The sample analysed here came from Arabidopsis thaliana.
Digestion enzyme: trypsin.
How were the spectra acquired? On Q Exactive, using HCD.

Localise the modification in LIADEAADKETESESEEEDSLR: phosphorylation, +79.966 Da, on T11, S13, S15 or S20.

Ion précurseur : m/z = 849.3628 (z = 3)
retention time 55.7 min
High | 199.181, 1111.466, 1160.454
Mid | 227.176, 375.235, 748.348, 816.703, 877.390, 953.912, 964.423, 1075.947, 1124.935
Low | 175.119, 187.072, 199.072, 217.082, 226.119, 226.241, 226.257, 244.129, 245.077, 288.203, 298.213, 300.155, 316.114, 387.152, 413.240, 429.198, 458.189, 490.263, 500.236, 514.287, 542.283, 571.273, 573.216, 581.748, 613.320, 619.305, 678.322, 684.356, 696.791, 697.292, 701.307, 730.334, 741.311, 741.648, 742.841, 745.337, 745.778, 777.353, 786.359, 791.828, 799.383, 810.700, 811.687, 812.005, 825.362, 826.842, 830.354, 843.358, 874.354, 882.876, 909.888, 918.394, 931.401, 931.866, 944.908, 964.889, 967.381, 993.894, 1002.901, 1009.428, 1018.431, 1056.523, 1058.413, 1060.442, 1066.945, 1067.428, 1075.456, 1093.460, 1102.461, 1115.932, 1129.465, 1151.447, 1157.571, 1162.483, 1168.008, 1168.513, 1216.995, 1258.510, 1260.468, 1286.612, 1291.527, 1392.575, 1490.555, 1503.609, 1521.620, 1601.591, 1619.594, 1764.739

The modification resides on S13; written in full, LIADEAADKETES(ph)ESEEEDSLR. ion(s): b11 at 1157.571, y10 at 1260.468 and b12 at 1286.612 | fits: S13 | does not fit: T11. The assignment to S13 agrees with b14++ at 791.828, y8 at 964.423 and y9 at 1093.460, while the assignment to S15 does not. The signal assigned to y6 at 748.348, y7 at 877.390 and y8 at 964.423 is compatible with S13 and not with S20.

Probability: 99%
Peaks accounted for:
y1 175.119
y2 288.203
y3 375.235
y4 490.263
y5 619.305
y6 748.348
y7 877.390
y8 964.423
y9 1093.460
y10 1260.468
y12 1490.555
y12++ 745.778
y13 1619.594
y14++ 874.354
y15++ 931.866
y16++ 967.381
y17++ 1002.901
y18++ 1067.428
y19++ 1124.935
y20++ 1160.454
y21++ 1216.995
b2 227.176
b3 298.213
b4 413.240
b5 542.283
b6 613.320
b7 684.356
b8 799.383
b10 1056.523
b11 1157.571
b12 1286.612
b14++ 791.828
y6-H2O 730.334
y9-H2O 1075.456
y10-H3PO4 1162.483
y10-H3PO4++ 581.748
y11-H3PO4 1291.527
y12-H3PO4 1392.575
y12-H3PO4++ 696.791
y13-H3PO4 1521.620
y13-H2O 1601.591
y14-H3PO4++ 825.362
y15-H3PO4 1764.739
y15-H3PO4++ 882.876
y16-H3PO4++ 918.394
y17-H3PO4++ 953.912
y17-H2O++ 993.894
y18-H3PO4++ 1018.431
y18-H2O++ 1058.413
y19-H3PO4++ 1075.947
y19-H2O++ 1115.932
y20-H3PO4++ 1111.466
y20-H2O++ 1151.447
y21-H3PO4++ 1168.008
b13-H3PO4++ 678.322
b14-H3PO4++ 742.841
b15-H3PO4++ 786.359
a2 199.181
a5 514.287
p-H3PO4+++ 816.703
p-H2O+++ 843.358
int. AD 187.072
int. ES-H2O 199.072
int. ES 217.082
int. DK 244.129
int. DE 245.077
int. IAD 300.155
int. ADE 316.114
int. ADEA 387.152
int. IADE 429.198
y12-H3PO4++ isotope 697.292
y21-H3PO4++ isotope 1168.513